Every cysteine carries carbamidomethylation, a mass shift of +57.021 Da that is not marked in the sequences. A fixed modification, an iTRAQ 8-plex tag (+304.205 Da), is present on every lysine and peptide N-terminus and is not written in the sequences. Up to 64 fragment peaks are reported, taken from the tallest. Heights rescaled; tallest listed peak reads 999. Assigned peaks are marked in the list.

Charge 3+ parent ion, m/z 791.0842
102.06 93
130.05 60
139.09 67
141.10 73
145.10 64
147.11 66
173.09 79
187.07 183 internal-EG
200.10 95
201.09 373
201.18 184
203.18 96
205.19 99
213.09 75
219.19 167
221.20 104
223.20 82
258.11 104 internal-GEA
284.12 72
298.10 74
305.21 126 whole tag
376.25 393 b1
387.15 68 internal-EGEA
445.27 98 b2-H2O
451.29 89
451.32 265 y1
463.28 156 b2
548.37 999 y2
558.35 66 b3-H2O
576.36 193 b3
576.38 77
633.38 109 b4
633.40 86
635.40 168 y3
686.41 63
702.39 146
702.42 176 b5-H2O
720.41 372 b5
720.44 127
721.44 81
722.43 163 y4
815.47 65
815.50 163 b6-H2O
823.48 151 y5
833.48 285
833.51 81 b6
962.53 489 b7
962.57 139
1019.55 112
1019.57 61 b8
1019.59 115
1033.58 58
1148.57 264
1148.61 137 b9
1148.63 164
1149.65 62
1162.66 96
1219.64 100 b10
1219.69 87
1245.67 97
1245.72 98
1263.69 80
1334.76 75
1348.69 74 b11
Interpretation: ASLGSLEGEAEAETSSPK
ID confidence: 0.99
Formula: C86[13C]14H167N25[15N]2O38 | Error: -2.9 ppm | Source protein: AHNAK nucleoprotein (AHNAK, A0ABI8ARF9) | Protein positions: 5661-5678 | Precursor neutral mass: 2370.231 Da

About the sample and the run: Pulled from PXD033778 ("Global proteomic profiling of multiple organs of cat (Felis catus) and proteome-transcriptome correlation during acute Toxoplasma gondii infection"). This sample is of Felis catus origin. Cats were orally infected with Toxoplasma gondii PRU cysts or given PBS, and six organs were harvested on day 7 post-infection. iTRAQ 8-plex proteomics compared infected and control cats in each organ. Digestion enzyme: trypsin. Mass spectrometer: TripleTOF 5600.